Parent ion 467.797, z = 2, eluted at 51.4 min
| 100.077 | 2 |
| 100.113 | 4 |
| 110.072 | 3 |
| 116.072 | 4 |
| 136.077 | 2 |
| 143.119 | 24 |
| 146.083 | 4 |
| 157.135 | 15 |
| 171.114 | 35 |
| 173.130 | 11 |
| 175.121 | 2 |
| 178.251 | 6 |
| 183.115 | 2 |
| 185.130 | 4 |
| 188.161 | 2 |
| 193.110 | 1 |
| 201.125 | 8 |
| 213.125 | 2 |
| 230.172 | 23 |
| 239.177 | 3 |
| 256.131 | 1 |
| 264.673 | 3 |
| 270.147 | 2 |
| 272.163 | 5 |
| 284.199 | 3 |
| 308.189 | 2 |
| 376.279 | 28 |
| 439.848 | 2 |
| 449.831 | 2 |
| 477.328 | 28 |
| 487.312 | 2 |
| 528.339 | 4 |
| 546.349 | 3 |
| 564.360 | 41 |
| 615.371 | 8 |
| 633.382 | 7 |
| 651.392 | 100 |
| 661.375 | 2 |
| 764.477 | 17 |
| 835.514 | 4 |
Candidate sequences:
- VAISSTK(tmt)	0.99
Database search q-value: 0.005 | Protein: 3-oxoacyl-[acyl-carrier-protein] synthase 2 (Dhaf_3814, B8FRS0) | Organism: Desulfitobacterium hafniense | Observed mass: 933.579 Da
Ion assignments:
y4 651.392
y3 564.360
b2 171.114
y1 376.279
y2 477.328
a2 143.119
tag ion 230.172
y5 764.477
int(AI-CO) 157.135
int(IS-CO) 173.130
int(IS) 201.125
y4-H2O 633.382
int(AIS) 272.163
y6 835.514
int(AI) 185.130
y3-H2O 546.349
b3 284.199
int(IS-H2O) 183.115

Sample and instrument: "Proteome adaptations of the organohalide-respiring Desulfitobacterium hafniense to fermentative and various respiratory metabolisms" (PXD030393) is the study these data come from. The sample originates from Desulfitobacterium hafniense DCB-2. Experimental condition: strain: DCB-2; material: cells; extract: OFF-Gel peptide fraction; fraction: 11. Protein digestion was performed with trypsin. Data were collected with HCD fragmentation on Orbitrap Fusion Lumos.